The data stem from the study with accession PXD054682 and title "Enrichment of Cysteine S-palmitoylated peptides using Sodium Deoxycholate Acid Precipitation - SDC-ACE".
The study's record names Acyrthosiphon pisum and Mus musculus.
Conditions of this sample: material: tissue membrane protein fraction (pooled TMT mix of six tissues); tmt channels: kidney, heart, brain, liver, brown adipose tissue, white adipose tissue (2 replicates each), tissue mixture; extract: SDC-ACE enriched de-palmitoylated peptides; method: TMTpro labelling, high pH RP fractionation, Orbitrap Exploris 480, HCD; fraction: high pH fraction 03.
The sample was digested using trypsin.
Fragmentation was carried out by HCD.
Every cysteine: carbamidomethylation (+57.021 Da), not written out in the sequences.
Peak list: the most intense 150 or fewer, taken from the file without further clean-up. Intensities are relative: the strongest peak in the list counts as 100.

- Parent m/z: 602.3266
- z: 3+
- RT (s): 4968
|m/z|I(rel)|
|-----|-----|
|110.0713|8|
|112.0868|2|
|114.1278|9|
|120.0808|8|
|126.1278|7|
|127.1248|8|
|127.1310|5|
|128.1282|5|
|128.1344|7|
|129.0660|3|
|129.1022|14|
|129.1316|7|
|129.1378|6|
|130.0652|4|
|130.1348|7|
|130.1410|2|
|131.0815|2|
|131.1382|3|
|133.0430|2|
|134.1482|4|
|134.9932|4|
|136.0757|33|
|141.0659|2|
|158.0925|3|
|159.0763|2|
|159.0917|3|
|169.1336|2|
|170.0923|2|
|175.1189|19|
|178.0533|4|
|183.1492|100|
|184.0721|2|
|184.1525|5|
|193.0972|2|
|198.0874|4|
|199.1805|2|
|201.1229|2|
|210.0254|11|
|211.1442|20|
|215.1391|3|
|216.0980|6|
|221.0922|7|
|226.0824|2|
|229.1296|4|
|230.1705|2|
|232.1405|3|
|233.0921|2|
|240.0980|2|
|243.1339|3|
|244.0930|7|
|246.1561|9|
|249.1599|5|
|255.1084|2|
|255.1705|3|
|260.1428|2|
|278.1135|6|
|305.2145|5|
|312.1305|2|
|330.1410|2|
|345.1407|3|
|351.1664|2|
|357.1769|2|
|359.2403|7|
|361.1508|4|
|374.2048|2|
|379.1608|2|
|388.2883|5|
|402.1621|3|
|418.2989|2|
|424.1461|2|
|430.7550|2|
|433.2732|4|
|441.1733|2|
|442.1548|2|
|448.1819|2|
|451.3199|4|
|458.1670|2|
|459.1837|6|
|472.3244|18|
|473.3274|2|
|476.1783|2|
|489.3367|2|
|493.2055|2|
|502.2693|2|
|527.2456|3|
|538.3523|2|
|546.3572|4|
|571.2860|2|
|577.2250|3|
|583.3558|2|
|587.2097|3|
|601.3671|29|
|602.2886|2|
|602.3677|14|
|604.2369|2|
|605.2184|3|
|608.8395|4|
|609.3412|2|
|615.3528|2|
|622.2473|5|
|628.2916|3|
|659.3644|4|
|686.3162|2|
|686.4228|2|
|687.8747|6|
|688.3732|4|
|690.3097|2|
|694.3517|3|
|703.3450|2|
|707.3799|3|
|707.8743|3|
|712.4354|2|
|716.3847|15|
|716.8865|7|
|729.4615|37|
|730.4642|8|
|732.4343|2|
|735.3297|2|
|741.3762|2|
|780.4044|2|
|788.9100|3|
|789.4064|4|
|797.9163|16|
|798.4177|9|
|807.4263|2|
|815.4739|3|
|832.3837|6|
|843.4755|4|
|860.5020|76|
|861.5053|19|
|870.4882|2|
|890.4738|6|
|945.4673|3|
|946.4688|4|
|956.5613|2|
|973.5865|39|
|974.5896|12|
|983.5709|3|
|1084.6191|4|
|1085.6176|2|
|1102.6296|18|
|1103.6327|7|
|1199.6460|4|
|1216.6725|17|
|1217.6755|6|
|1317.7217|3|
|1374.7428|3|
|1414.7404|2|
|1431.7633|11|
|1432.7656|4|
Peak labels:
y(1) +R	175.1189
y(2) +A	246.1561
y(3) +I	359.2403
y(4) +L	472.3244
y(6) +KE	729.4615
y(7) +M	860.5020
y(7)(2+)	430.7550
y(8) +I	973.5865
y(9) +E	1102.6296
y(10) +N	1216.6725
y(10)(2+)	608.8395
y(11) +T	1317.7217
y(11)(2+)	659.3644
y(12) +G	1374.7428
y(12)(2+)	687.8747
y(13) +G	1431.7633
y(13)(2+)	716.3847
y(14)(2+) +Y	797.9163
b(2) +PI	211.1442
b(3) +Y	374.2048
b(7)	703.3450
b(8) +E	832.3837
b(9) +I	945.4673
b(14)(2+)	780.4044
y(1)-17	158.0925
y(2)-17	229.1296
y(5)-18	583.3558
y(6)-17	712.4354
y(7)-17	843.4755
y(8)-17	956.5613
y(9)-18	1084.6191
y(10)-17	1199.6460
y(13)-17	1414.7404
y(13)-18(2+)	707.3799
y(13)-17(2+)	707.8743
y(14)-18(2+)	788.9100
y(14)-17(2+)	789.4064
b(6)-18	571.2860
b(7)-17	686.3162
a(2)	183.1492
internal GT-28	131.0815
internal GT-18	141.0659
internal GT	159.0763
internal YG-28	193.0972
internal TN-18	198.0874
internal EI-28	215.1391
internal TN	216.0980
internal YG	221.0922
internal NE-18	226.0824
internal EI	243.1339
internal NE	244.0930
internal MK	260.1428
internal YGG	278.1135
internal GGTN	330.1410
internal TNE	345.1407
internal NEI	357.1769
internal YGGT	379.1608
internal GTNE	402.1621
internal EIMK	502.2693
imm(R-17)	112.0868
imm(Y)	136.0757
a(2) isotope	184.1525
y(4) isotope	473.3274
y(10)(2+) isotope	609.3412
y(12)(2+) isotope	688.3732
y(13)(2+) isotope	716.8865
y(6) isotope	730.4642
y(14)(2+) isotope	798.4177
y(7) isotope	861.5053
y(8) isotope	974.5896
y(9)-18 isotope	1085.6176
y(9) isotope	1103.6327
y(10) isotope	1217.6755
y(13) isotope	1432.7656
Peptide call: PIYGGTNEIMKELIAR, 0.99
PTMs: none
Precursor error: +1.5 ppm
Matched intensity: 67%
Cleavages seen: 13 of 15
Protein match: Long-chain specific acyl-CoA dehydrogenase, mitochondrial (Acadl, P51174)
Location: 409-424
Species: Mus musculus
Precursor neutral mass: 1803.958 Da